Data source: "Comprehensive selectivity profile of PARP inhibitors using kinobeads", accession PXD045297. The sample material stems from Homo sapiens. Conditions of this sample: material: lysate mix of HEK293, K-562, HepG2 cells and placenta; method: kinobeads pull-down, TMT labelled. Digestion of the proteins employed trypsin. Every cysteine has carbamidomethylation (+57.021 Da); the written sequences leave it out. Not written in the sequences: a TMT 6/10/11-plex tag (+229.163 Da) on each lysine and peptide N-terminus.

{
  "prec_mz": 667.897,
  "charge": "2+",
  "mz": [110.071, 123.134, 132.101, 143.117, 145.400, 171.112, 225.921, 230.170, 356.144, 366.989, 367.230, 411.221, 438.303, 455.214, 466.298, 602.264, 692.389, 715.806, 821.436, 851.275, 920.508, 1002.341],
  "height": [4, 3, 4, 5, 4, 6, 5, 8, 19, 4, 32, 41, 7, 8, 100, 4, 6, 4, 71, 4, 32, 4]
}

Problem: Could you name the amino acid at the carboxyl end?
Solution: L/I, leucine or isoleucine.

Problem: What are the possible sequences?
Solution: HVPEEVLAVL
Confidence: almost certain
Competing matches: none close

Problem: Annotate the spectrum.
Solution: 466.298 is b2 | 821.436 is b5 | 411.221 is b5²⁺ | 920.508 is b6 | 367.230 is b1 | 356.144 is int PEE | 455.214 is int VPEE | 230.170 is intact tag | 438.303 is a2 | 171.112 is int AV | 692.389 is b4 | 143.117 is int AV-CO | 132.101 is y1 | 110.071 is imm H

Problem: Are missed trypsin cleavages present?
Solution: None were missed.

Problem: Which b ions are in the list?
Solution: b1, b2, b4, b5 and b6.

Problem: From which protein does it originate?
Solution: Bleomycin hydrolase (BLMH, Q13867), residues 428 to 437.